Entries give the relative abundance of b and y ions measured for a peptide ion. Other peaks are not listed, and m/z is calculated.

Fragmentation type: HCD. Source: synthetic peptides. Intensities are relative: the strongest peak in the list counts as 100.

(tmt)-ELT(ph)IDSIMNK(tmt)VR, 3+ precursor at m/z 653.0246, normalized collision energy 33
175.119; 15 [y1]
274.187; 1 [y2]
316.226; 1 [y3 2+]
359.213; 11 [b1]
373.248; 3 [y4 2+]
438.768; 6 [y5 2+]
472.297; 4 [b2]
495.310; 3 [y6 2+]
538.826; 100 [y7 2+]
596.339; 13 [y8 2+]
652.882; 53 [y9 2+]
876.529; 2 [y5]
881.422; 7 [b5]
891.977; 3 [b11 2+]
968.454; 2 [b6]

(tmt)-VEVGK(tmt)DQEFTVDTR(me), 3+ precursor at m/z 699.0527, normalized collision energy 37
189.135; 9 [y1]
290.182; 100 [y2]
329.239; 7 [b1]
405.209; 1 [y3]
458.281; 10 [b2]
486.318; 3 [b5 2+]
543.832; 22 [b6 2+]
557.350; 4 [b3]
605.325; 1 [y5]
607.861; 4 [b7 2+]
672.382; 11 [b8 2+]
745.916; 6 [b9 2+]
752.394; 2 [y6]
769.904; 3 [y11 2+]
796.440; 6 [b10 2+]
819.438; 3 [y12 2+]
845.974; 3 [b11 2+]
883.960; 4 [y13 2+]
903.488; 44 [b12 2+]
954.012; 1 [b13 2+]
1009.495; 4 [y8]
1124.522; 1 [y9]

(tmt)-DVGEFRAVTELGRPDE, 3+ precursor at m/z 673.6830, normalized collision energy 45
148.060; 6 [y1]
263.087; 21 [y2]
345.197; 91 [b1]
360.140; 63 [y3]
444.266; 29 [b2]
467.253; 16 [b6 2+]
501.287; 46 [b3]
502.772; 6 [b7 2+]
516.241; 3 [y4]
552.306; 4 [b8 2+]
573.263; 12 [y5]
602.830; 6 [b9 2+]
621.826; 5 [y11 2+]
630.330; 100 [b4]
667.351; 27 [b10 2+]
686.347; 28 [y6]
695.360; 7 [y12 2+]
723.893; 5 [b11 2+]
752.404; 11 [b12 2+]
777.398; 16 [b5]
788.392; 8 [y14 2+]
815.389; 10 [y7]
837.926; 6 [y15 2+]
1015.505; 9 [y9]
1086.543; 12 [y10]

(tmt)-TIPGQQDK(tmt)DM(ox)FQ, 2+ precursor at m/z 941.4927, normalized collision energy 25
331.218; 27 [b1]
444.302; 100 [b2]
719.845; 36 [y10 2+]
721.406; 91 [b9 2+]
776.387; 9 [y11 2+]
794.924; 18 [b10 2+]
868.458; 45 [b11 2+]
913.465; 27 [y5]
969.520; 27 [b7]
1438.683; 55 [y10]

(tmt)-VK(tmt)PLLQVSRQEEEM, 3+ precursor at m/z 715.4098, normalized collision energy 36
150.058; 32 [y1]
279.101; 5 [y2]
329.239; 48 [b1]
343.752; 96 [b2 2+]
392.278; 9 [b3 2+]
448.820; 81 [b4 2+]
505.362; 74 [b5 2+]
569.392; 100 [b6 2+]
618.926; 44 [b7 2+]
662.442; 16 [b8 2+]
686.497; 17 [b2]
740.492; 12 [b9 2+]
804.522; 2 [b10 2+]
821.346; 6 [y6]
869.043; 7 [b11 2+]
896.633; 4 [b4]
908.495; 19 [y13 2+]
933.564; 13 [b12 2+]
998.086; 9 [b13 2+]
1007.446; 15 [y8]
1009.717; 4 [b5]
1135.505; 19 [y9]
1137.776; 3 [b6]
1248.589; 11 [y10]
1361.673; 3 [y11]
1458.726; 18 [y12]

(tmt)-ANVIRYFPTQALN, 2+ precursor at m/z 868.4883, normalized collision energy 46
133.061; 8 [y1]
246.145; 2 [y2]
301.207; 35 [b1]
415.250; 68 [b2]
473.787; 7 [b6 2+]
514.319; 100 [b3]
547.321; 8 [b7 2+]
595.848; 9 [b8 2+]
627.403; 39 [b4]
646.372; 8 [b9 2+]
710.401; 13 [b10 2+]
783.504; 7 [b5]
946.567; 2 [b6]

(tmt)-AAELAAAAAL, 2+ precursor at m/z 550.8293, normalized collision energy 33
132.102; 18 [y1]
203.139; 33 [y2]
274.176; 3 [y3]
501.287; 15 [b3]
614.371; 38 [b4]
685.408; 100 [b5]
756.445; 95 [b6]
827.482; 50 [b7]
898.520; 23 [b8]
969.557; 5 [b9]

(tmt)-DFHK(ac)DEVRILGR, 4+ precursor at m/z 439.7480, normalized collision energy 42
175.119; 24 [y1]
232.140; 13 [y2]
307.708; 3 [y5 2+]
345.197; 100 [b1]
357.243; 34 [y6 2+]
400.219; 4 [b4 2+]
421.764; 17 [y7 2+]
457.732; 16 [b5 2+]
458.309; 23 [y4]
471.256; 3 [b9 3+]
479.277; 16 [y8 2+]
492.266; 42 [b2]
522.253; 7 [b6 2+]
564.330; 27 [y9 2+]
629.324; 11 [b3]
632.860; 2 [y10 2+]

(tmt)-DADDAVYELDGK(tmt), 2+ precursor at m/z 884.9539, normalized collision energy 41
345.197; 39 [b1]
376.276; 10 [y1]
416.234; 11 [b2]
433.297; 66 [y2]
531.261; 36 [b3]
548.324; 12 [y3]
646.288; 100 [b4]
661.408; 10 [y4]
717.325; 50 [b5]
790.451; 6 [y5]
816.394; 24 [b6]
953.514; 7 [y6]
979.457; 7 [b7]
1052.583; 2 [y7]
1108.500; 6 [b8]
1123.620; 2 [y8]
1336.611; 2 [b10]

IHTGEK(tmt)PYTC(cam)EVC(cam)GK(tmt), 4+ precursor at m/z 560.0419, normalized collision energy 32
217.152; 1 [y2 2+]
251.150; 20 [b2]
297.168; 20 [y3 2+]
331.529; 2 [b7 3+]
346.702; 3 [y4 2+]
352.198; 3 [b3]
376.276; 13 [y1]
385.884; 1 [b8 3+]
419.566; 3 [b9 3+]
433.297; 58 [y2]
448.264; 23 [b6 2+]
472.910; 1 [b10 3+]
496.790; 4 [b7 2+]
515.924; 2 [b11 3+]
538.262; 2 [b5]
548.947; 1 [b12 3+]
578.322; 18 [b8 2+]
593.328; 100 [y3]
628.845; 15 [b9 2+]
692.396; 13 [y4]
708.861; 14 [b10 2+]
773.382; 52 [b11 2+]
821.439; 2 [y5]
822.916; 10 [b12 2+]
895.520; 6 [b6]

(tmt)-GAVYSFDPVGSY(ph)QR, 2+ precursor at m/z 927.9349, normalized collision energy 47
175.119; 39 [y1]
287.192; 56 [b1]
303.178; 8 [y2]
358.229; 100 [b2]
457.297; 54 [b3]
546.207; 3 [y3]
620.361; 23 [b4]
633.239; 3 [y4]
690.261; 10 [y5]
707.393; 14 [b5]
854.461; 2 [b6]
886.382; 24 [y7]
969.488; 15 [b7]